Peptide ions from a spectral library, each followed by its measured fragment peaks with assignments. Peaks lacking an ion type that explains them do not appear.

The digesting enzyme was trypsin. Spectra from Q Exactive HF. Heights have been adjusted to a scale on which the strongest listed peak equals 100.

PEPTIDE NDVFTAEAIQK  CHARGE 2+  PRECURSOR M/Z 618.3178
86.097	26	Imm-L/I
87.056	8	a(1)
88.040	8	Imm-D
101.071	7	Imm-Q
120.081	19	Imm-F
129.102	17	y(1)-H2O
130.086	6	y(1)-NH3
147.113	16	y(1)
201.086	6	int(AE)
202.082	29	a(2)
230.077	100	b(2)
242.150	6	int(IQ)
257.160	12	y(2)-H2O
258.144	18	y(2)-NH3
272.124	12	int(AEA)
275.171	18	y(2)
301.147	6	a(3)
302.133	6	int(TAE)
311.134	6	b(3)-H2O
312.118	10	b(3)-NH3
329.145	52	b(3)
373.171	14	int(TAEA)
388.255	10	y(3)
459.290	15	y(4)
588.336	9	y(5)
659.370	14	y(6)
760.418	21	y(7)
907.485	25	y(8)
Assignment confidence: 99%

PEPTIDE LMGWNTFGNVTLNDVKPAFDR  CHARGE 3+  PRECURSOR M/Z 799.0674
172.071	7	int(GN)
175.119	31	y(1)
186.124	5	int(NV-CO)
187.144	5	int(TL-CO)
197.129	9	int(TL-H2O)
201.123	8	int(VT)
214.117	5	int(NV)
215.139	11	int(TL)
217.137	44	a(2)
228.133	6	int(LN)
244.108	18	int(GW)
245.132	19	b(2)
271.140	5	int(GNV)
290.146	5	y(2)
302.154	14	b(3)
319.140	9	int(FGN)
358.151	7	int(GWN)
420.186	5	y(3)-NH3
444.209	5	int(TLND)
508.249	5	y(4)
587.812	5	y(10)++
588.273	7	y(5)-NH3
602.278	8	b(5)
605.304	100	y(5)
638.339	14	y(11)++
687.868	8	y(12)++
716.361	5	y(6)-NH3
733.399	28	y(6)
744.890	5	y(13)++
773.403	17	y(14)++
832.467	30	y(7)
846.936	11	y(15)++
897.463	7	y(16)++
945.970	5	y(17)-NH3++
947.491	17	y(8)
954.473	5	y(17)++
1044.510	8	y(9)-NH3
1061.536	37	y(9)
1174.622	25	y(10)
1258.632	6	y(11)-NH3
1275.666	42	y(11)
1374.731	8	y(12)
1488.763	5	y(13)
1545.810	13	y(14)
Assignment confidence: 99%

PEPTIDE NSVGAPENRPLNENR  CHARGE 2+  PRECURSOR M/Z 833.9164
174.087	9	a(2)
175.119	31	y(1)
184.071	4	b(2)-H2O
202.082	25	b(2)
244.128	2	int(SVG)
272.135	11	y(2)-NH3
283.142	12	b(3)-H2O
289.161	52	y(2)
301.151	8	b(3)
341.146	8	b(4)-NH3
358.171	15	b(4)
411.199	3	b(5)-H2O
429.210	3	b(5)
498.257	6	y(8)-NH3++
506.768	36	y(8)++
611.299	16	y(10)-NH3++
619.816	17	y(10)++
655.333	4	y(11)++
683.849	7	y(12)++
725.355	2	y(6)-NH3
742.383	32	y(6)
776.894	3	y(14)++
824.913	22	precursor-H2O++
825.403	100	precursor-NH3++
925.449	12	b(9)
995.496	3	y(8)-NH3
1221.598	39	y(10)-NH3
1349.651	22	y(12)-NH3
1350.664	22	y(12)-NH3 13C
1366.675	3	y(12)
1378.670	21	b(13)
1492.709	8	b(14)
1493.704	11	b(14) 13C
Assignment confidence: 99%

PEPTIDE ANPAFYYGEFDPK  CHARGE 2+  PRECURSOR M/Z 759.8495
120.081	28	Imm-F
129.102	36	y(1)-H2O
130.086	11	y(1)-NH3
136.076	73	Imm-Y
141.102	35	int(PA-CO)
147.113	33	y(1)
158.092	7	a(2)
169.061	14	b(2)-NH3
169.097	54	int(PA)
186.087	29	b(2)
187.071	6	int(GE)
212.102	9	int(NP)
226.155	16	y(2)-H2O
244.165	100	y(2)
266.113	9	b(3)-NH3
283.141	20	b(3)
311.138	7	int(FY)
316.166	23	int(PAF)
337.151	17	b(4)-NH3
350.134	7	int(YGE)
354.176	6	b(4)
359.192	6	y(3)
479.226	8	int(PAFY)
506.265	7	y(4)
692.322	13	y(6)
855.387	13	y(7)
1018.452	13	y(8)
1165.523	11	y(9)
Assignment confidence: 99%

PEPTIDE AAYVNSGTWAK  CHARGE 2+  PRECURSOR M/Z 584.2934
84.081	8	Imm-K-NH3
87.056	3	Imm-N
115.087	13	a(2)
129.102	12	y(1)-H2O
130.086	6	y(1)-NH3
136.075	100	Imm-Y
143.081	8	b(2)
147.113	12	y(1)
159.076	2	int(GT)
159.092	6	Imm-W
202.082	2	int(NS)
207.113	4	int(AY-CO)
214.118	3	int(VN)
218.150	7	y(2)
235.106	3	int(AY)
235.144	20	int(YV-CO)
263.139	4	int(YV)
306.144	13	b(3)
360.150	4	int(NSGT)
404.230	8	y(3)
505.279	2	y(4)
649.330	7	y(6)
745.357	2	y(7)-H2O
746.347	5	b(8)-H2O
763.372	20	y(7)
862.439	8	y(8)
1025.506	2	y(9)
Assignment confidence: 99%